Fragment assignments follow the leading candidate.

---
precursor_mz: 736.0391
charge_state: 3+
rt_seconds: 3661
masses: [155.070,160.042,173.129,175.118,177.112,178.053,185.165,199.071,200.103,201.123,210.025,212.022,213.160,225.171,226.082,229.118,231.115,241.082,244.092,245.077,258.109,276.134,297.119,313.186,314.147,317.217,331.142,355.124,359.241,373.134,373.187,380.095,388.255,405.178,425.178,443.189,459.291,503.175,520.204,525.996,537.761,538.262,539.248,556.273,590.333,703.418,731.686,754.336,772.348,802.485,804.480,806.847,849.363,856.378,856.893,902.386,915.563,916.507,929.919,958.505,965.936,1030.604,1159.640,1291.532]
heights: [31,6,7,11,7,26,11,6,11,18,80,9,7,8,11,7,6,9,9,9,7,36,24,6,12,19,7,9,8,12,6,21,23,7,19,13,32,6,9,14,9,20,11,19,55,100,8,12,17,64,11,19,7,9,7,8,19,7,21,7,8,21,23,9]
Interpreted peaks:
* 703.418 = y7
* 802.485 = y8
* 590.333 = y6
* 276.134 = FQ internal
* 459.291 = y5
* 297.119 = b3-H2O
* 1159.640 = y11
* 388.255 = y4
* 1030.604 = y10
* 538.262 = b5-H2O
* 425.178 = b4-H2O
* 915.563 = y9
* 317.217 = y3
* 556.273 = b5
* 201.123 = LS internal
* 772.348 = b7
* 443.189 = b4
* 373.134 = QED internal
* 754.336 = b7-H2O
* 314.147 = NAQ internal
* 200.103 = AQ internal
* 539.248 = b5-NH3
* 185.165 = LV-CO internal
* 226.082 = b2-H2O
* 520.204 = FQED internal
* 244.092 = b2
* 245.077 = ED internal
* 355.124 = QED-H2O internal
* 1291.532 = b11
* 902.386 = b8-NH3
* 213.160 = LV internal
* 229.118 = DL internal
* 331.142 = MAAG internal
* 258.109 = QE internal
* 173.129 = LS-CO internal
* 405.178 = EFQ internal
* 313.186 = AQL internal
ID: ENAQLSEFQEDLVIMAAGLK (0.99)
PTMs: none
Theoretical neutral mass: 2205.0987 Da
Explained intensity: 65%
Bond coverage: 13 of 19
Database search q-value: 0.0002

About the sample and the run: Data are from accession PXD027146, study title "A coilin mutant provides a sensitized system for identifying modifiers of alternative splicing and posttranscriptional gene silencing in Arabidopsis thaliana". The sample comes from Arabidopsis thaliana. Sample conditions: strain: Col-0; material: seedlings; time: 2 weeks old. Proteolysis: trypsin. The instrument in this experiment was Q Exactive; ions were fragmented by HCD.